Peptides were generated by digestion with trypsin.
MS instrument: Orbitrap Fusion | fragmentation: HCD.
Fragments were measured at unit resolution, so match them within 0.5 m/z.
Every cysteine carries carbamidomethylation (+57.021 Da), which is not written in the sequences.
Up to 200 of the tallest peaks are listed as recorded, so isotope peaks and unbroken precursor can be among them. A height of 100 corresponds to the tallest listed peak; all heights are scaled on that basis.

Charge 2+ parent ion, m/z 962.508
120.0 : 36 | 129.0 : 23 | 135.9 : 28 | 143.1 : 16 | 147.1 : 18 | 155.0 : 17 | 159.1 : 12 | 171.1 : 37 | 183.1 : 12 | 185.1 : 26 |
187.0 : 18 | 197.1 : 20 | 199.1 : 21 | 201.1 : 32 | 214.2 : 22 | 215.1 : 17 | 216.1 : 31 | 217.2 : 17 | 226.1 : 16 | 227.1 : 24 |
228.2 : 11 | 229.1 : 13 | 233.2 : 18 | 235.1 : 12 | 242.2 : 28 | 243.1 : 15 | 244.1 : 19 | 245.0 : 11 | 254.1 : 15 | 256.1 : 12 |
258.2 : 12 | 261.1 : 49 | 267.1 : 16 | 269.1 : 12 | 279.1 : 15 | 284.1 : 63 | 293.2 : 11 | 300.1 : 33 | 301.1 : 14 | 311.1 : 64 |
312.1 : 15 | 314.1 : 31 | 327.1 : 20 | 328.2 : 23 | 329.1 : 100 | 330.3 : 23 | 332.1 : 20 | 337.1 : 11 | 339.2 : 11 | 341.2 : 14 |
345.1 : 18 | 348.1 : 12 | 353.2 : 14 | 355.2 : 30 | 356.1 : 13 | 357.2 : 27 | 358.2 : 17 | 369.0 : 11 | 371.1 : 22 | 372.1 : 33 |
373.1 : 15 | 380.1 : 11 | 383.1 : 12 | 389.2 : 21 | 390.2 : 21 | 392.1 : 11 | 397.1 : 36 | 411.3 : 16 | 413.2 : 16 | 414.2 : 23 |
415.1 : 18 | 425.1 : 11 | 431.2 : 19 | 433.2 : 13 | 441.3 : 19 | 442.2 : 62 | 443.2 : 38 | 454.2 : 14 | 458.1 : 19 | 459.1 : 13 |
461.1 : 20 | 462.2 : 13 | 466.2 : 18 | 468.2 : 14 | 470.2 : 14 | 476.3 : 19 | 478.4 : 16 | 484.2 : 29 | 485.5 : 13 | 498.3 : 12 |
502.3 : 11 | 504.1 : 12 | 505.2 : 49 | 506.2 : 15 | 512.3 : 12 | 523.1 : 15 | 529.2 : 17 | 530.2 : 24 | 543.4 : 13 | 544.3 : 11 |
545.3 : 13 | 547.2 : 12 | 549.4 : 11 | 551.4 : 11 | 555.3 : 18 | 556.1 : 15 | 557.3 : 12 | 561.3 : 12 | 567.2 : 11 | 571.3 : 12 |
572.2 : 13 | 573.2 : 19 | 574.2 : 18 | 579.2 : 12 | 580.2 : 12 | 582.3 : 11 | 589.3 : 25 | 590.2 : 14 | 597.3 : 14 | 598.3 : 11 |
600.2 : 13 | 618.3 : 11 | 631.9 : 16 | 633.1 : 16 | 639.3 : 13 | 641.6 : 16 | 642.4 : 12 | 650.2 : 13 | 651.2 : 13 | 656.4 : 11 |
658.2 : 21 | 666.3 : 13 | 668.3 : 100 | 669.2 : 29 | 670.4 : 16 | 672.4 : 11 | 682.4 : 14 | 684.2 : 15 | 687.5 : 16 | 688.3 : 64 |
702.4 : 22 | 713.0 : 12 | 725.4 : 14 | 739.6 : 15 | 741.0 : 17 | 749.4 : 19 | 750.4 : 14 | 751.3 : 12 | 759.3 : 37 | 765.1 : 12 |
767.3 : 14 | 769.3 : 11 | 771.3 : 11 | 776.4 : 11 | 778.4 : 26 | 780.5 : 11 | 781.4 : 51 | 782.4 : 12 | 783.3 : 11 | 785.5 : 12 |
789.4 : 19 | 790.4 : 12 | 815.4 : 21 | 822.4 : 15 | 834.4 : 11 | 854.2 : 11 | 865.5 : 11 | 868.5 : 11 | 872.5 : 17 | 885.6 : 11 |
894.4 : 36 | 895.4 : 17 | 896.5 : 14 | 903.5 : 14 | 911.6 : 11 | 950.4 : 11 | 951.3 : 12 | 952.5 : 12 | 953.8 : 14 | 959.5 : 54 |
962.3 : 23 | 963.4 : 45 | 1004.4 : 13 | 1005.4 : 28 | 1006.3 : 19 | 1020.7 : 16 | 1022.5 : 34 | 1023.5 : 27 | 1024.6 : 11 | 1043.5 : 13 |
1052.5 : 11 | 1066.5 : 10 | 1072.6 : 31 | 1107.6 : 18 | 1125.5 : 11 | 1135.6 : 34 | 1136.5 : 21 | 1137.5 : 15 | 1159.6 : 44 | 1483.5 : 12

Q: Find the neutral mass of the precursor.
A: Applying (m/z − 1.00728) × 2 yields 1923.001 Da.

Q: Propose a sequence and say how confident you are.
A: LSQLFAEIQLIYDENK
Match confidence: 99%

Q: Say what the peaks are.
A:
  147.1 y1
  261.1 y2
  390.2 y3
  505.2 y4
  668.3 y5
  781.4 y6
  894.4 y7
  1022.5 y8
  1135.6 y9
  201.1 b2
  329.1 b3
  442.2 b4
  589.3 b5
  789.4 b7
  244.1 y2-NH3
  372.1 y3-H2O
  651.2 y5-NH3
  183.1 b2-H2O
  311.1 b3-H2O
  425.1 b4-NH3
  571.3 b5-H2O
  572.2 b5-NH3
  771.3 b7-H2O
  561.3 a5
  120.0 immonium F
  506.2 y4 iso1
  669.2 y5 iso1
  782.4 y6 iso1
  790.4 b7 iso1
  895.4 y7 iso1
  1023.5 y8 iso1
  1136.5 y9 iso1

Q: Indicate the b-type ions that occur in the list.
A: b2, b3, b4, b5 and b7.

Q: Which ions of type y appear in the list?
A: y1, y2, y3, y4, y5, y6, y7, y8 and y9.